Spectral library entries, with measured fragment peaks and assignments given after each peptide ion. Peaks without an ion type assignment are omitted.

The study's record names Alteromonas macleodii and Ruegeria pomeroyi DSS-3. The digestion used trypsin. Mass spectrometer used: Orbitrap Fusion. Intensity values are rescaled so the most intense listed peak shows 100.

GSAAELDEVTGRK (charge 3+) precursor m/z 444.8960
[198.0871,47] [b3-H2O+]
[216.0977,11] [b3+]
[272.1241,28] [internal-AAE]
[336.1949,13] [y6-H2O++]
[340.1499,15] [internal-ELD-H2O]
[358.1601,15] [internal-ELD]
[360.2351,27] [y3+]
[402.7142,18] [y7++]
[459.2563,37] [y8++]
[461.2824,100] [y4+]
[514.7720,24] [y9-H2O++]
[523.7768,22] [y9++]
[559.2952,36] [y10++]
[560.3549,49] [y5+]
[594.8136,11] [y11++]
[689.3952,51] [y6+]
[804.4197,85] [y7+]
[917.5037,40] [y8+]
Match confidence: 99%